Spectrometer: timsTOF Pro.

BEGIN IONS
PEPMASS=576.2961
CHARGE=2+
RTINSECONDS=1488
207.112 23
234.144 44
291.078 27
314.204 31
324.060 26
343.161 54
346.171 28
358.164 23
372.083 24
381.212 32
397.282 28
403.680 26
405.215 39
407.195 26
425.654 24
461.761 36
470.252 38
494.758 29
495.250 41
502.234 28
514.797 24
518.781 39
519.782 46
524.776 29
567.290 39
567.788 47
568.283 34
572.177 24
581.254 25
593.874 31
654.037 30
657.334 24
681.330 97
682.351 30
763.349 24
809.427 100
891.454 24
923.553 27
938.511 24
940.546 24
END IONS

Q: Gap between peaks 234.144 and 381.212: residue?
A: That is a gap of 147.068, so it matches phenylalanine (F) (residue mass 147.068).

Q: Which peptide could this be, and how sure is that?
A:
1. DNIKWNFSK: very strong

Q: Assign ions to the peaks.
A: 234.144 -> y2, 343.161 -> b3, 381.212 -> y3, 405.215 -> y6++, 461.761 -> y7++, 495.250 -> y4, 518.781 -> y8++, 567.290 -> precursor-H2O++, 567.788 -> precursor-H2O++ M+1, 657.334 -> b5, 681.330 -> y5, 809.427 -> y6